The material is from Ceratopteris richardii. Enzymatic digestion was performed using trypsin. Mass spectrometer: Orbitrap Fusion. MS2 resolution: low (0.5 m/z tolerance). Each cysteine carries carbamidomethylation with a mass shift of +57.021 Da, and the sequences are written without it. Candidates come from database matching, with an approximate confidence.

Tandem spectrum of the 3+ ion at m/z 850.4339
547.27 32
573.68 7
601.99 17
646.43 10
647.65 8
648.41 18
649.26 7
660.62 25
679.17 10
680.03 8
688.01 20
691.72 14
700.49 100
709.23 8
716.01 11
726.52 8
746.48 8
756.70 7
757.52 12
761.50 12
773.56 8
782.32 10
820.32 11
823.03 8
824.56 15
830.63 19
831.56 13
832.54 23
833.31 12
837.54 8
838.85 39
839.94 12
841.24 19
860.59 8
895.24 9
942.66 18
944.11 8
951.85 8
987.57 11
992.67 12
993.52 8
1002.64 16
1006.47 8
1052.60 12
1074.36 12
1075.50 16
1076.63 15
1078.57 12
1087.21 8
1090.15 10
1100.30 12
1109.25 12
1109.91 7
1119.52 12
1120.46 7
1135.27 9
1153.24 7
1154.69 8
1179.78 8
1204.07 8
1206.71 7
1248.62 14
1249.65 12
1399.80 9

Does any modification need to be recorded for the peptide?
None.

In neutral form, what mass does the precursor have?
2548.280 Da, where the mass equals 3 times (m/z − 1.00728).

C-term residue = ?
R, arginine.

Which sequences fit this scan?
LTRPYDLQGTGVENDELTTLSAR 99%

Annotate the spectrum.
547.27 [y5] | 648.41 [y6] | 761.50 [y7] | 1119.52 [y10] | 1248.62 [y11] | 782.32 [y15^2] | 1090.15 [y20^2] | 746.48 [b6] | 987.57 [b8] | 601.99 [b11^2] | 716.01 [b13^2] | 830.63 [b15^2] | 895.24 [b16^2] | 1052.60 [b19^2] | 1109.25 [b20^2] | 942.66 [b17-H2O^2] | 1100.30 [b20-H2O^2] | 649.26 [y6 M+1] | 1120.46 [y10 M+1] | 1249.65 [y11 M+1]

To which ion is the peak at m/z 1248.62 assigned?
m/z 1248.62 is labelled y11, which refers to the last 11 residues (ENDELTTLSAR), charge 1+.

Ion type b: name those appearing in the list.
b6, b8, b11, b13, b15, b16, b19 and b20.

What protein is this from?
EF-hand domain-containing protein (KP509_16G052200, A0A8T2SYV5), residues 204 to 226.

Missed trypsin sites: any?
No.